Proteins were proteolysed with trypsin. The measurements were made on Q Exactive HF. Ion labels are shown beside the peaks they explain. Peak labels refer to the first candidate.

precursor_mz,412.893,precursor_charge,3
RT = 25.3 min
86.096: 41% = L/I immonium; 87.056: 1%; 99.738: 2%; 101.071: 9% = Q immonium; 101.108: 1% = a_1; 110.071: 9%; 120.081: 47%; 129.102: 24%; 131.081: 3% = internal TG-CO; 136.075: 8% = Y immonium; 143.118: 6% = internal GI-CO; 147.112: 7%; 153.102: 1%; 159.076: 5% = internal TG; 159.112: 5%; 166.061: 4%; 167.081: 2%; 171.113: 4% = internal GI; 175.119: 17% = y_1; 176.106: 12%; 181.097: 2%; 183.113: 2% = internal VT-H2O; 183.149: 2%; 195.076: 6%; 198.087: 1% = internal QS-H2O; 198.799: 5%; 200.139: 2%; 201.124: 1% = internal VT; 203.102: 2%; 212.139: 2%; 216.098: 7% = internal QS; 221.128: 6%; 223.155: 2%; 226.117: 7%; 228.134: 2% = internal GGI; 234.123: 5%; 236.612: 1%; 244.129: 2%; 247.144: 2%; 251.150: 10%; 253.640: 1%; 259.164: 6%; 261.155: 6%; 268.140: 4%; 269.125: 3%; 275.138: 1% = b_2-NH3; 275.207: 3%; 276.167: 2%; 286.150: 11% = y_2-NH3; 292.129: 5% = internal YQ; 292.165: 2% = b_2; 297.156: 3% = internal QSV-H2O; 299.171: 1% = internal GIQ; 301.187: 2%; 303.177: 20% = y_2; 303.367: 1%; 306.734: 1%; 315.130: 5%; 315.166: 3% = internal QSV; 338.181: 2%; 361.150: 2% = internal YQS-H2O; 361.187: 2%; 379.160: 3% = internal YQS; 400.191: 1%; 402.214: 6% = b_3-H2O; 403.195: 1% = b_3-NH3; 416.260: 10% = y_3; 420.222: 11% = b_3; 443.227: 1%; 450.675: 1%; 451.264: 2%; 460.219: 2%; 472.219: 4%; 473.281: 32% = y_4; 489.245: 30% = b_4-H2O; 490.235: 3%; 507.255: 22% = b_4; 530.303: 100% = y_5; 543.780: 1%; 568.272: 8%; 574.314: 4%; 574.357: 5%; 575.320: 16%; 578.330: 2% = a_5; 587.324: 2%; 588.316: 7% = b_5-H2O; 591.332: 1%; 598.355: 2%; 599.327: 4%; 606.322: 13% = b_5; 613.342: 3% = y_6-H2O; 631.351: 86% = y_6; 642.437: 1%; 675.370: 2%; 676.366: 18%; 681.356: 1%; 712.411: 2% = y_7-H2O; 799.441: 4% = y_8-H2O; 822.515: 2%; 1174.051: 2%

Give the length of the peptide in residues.
It contains 11 residues.

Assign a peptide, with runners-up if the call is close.
KYQSVTGGIQR
Match probability: 99%
Competing matches: none close

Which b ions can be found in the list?
b2, b3, b4 and b5.